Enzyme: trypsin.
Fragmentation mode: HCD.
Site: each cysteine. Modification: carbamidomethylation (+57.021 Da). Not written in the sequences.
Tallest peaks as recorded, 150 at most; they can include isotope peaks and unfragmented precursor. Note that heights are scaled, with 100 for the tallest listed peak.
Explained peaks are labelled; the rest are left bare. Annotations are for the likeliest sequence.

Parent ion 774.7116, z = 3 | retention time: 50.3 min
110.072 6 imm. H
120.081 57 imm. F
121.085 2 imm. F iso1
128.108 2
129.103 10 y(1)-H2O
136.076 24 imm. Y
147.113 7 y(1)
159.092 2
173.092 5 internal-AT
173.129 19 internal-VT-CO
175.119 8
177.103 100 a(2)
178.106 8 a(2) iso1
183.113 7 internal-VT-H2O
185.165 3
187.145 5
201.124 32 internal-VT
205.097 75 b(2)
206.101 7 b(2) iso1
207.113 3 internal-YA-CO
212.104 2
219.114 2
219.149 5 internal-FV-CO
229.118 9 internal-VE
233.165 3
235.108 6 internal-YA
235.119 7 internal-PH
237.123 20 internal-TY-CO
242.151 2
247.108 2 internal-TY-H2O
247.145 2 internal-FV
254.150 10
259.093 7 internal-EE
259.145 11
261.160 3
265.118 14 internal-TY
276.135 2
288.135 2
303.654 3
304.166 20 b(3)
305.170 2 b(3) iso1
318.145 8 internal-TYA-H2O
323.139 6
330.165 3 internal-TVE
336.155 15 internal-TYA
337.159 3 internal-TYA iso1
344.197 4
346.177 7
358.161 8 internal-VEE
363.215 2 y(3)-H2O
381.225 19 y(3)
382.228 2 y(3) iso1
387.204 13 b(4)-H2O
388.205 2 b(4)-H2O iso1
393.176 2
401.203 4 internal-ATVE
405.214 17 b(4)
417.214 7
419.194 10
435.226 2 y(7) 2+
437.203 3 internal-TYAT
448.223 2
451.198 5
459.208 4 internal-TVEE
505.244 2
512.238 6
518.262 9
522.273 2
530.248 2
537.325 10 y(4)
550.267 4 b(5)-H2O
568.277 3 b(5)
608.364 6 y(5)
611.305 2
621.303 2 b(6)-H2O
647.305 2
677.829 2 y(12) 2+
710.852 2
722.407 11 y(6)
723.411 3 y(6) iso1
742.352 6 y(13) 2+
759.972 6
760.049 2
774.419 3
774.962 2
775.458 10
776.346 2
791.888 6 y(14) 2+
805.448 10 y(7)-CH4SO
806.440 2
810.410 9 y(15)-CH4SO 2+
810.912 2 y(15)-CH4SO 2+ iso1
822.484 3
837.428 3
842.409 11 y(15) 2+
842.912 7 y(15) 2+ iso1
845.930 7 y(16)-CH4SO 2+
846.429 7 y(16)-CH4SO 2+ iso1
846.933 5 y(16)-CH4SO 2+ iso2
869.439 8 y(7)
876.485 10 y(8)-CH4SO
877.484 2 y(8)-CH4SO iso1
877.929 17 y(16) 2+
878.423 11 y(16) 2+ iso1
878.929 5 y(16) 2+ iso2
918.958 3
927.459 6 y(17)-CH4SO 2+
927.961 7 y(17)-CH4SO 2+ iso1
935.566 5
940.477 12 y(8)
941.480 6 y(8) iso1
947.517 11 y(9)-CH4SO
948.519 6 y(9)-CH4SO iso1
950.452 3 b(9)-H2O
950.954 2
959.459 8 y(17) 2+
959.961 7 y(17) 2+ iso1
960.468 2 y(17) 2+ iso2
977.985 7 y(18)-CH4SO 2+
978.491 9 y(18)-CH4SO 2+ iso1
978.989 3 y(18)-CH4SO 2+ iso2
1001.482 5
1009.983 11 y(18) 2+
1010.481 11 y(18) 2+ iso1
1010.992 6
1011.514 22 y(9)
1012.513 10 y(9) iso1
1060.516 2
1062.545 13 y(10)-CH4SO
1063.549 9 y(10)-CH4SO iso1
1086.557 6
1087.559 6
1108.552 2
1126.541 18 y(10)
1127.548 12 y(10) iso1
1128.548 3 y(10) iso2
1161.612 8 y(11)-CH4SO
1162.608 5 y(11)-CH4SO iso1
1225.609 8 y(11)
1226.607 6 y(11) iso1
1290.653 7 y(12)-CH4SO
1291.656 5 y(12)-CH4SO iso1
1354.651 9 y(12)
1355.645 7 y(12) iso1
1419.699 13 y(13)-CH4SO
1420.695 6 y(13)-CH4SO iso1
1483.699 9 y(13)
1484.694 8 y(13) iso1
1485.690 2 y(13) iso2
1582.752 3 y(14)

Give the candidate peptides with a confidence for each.
GFVTYATVEEVDAAM[Oxidation]NARPHK
Confidence in the match: 0.99

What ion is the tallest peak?
The signal at m/z 177.103 corresponds to a(2), namely the first 2 residues (GF), charge 1+, minus CO.

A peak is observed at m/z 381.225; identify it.
Assignment for m/z 381.225: y(3), i.e. the last 3 residues (PHK), charge 1+.

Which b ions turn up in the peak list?
b2, b3, b4 and b5.

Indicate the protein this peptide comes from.
Heterogeneous nuclear ribonucleoprotein A1 (HNRNPA1, P09651, Homo sapiens), residues 58 to 78 (not unique: other genes encoding it, 1).